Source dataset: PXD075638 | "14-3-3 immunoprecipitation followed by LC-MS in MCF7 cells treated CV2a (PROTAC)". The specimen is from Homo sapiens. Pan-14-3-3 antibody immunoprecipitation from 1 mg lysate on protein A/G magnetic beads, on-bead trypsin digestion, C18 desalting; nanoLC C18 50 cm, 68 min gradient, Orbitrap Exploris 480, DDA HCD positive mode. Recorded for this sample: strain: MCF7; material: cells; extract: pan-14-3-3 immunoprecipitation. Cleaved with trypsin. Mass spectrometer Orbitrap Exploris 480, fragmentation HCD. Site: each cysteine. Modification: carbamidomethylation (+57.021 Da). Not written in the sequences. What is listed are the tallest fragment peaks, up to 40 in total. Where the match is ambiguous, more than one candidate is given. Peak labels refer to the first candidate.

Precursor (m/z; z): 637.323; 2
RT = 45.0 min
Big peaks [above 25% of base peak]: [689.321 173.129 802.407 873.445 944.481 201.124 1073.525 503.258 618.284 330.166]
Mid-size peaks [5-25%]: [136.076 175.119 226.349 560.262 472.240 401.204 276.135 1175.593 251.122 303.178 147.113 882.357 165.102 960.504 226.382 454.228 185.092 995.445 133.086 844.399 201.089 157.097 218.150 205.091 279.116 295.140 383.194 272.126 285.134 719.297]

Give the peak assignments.
175.119 = y1 +R; 303.178 = y2 +Q; 503.258 = y4 +AE; 618.284 = y5 +D; 689.321 = y6 +A; 802.407 = y7 +I; 873.445 = y8 +A; 944.481 = y9 +A; 1073.525 = y10 +E; 201.124 = b2 +SL; 330.166 = b3 +E; 401.204 = b4 +A; 472.240 = b5 +A; 383.194 = b4-H2O; 454.228 = b5-H2O; 173.129 = a2; 201.089 = int(EA); 272.126 = int(EAA)

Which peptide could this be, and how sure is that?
{"SLEAAIADAEQR": "very strong, 99%"}